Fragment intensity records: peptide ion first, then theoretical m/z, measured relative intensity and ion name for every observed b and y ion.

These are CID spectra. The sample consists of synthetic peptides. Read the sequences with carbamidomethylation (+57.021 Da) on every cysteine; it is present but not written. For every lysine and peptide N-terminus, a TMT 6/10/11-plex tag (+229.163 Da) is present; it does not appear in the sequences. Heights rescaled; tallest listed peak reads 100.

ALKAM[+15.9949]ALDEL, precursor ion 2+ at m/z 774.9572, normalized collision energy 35
301.2073 2 b1
376.1714 1 y3
414.2914 3 b2
489.2555 1 y4
495.3145 3 b5^2
530.8331 9 b6^2
587.3751 18 b7^2
644.8886 100 b8^2
709.4099 54 b9^2
842.5864 3 b4
989.6218 3 b5
1060.6589 2 b6
1135.6230 1 y8
1173.7429 1 b7
1248.7070 2 y9

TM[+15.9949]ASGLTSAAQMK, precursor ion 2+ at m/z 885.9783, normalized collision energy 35
331.2179 26 b1
376.2757 70 y1
478.2533 19 b2
507.3162 77 y2
549.2904 21 b3
611.8368 5 y10^2
635.3748 63 y3
636.3224 40 b4
693.3439 19 b5
706.4119 65 y4
777.4490 47 y5
806.4280 47 b6
864.4811 95 y6
907.4756 26 b7
965.5287 100 y7
994.5077 19 b8
1065.5448 23 b9
1078.6128 19 y8
1135.6343 53 y9
1136.5819 70 b10
1222.6663 58 y10
1264.6405 28 b11
1293.7034 33 y11
1395.6809 21 b12
1440.7388 12 y12

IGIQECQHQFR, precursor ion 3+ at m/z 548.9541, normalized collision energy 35
175.1190 10 y1
294.1561 20 y4^2
322.1874 37 y2
343.2543 6 b1
358.1854 1 y5^2
400.2757 27 b2
438.2007 36 y6^2
450.2459 67 y3
502.7220 12 y7^2
513.3598 100 b3
566.7513 3 y8^2
587.3049 87 y4
598.3082 29 b8^2
623.2933 4 y9^2
641.4184 60 b4
651.8040 11 y10^2
662.3375 56 b9^2
715.3634 37 y5
735.8717 42 b10^2
770.4610 57 b5
875.3941 27 y6
930.4916 14 b6
1004.4366 18 y7
1058.5502 22 b7
1132.4952 1 y8
1195.6091 1 b8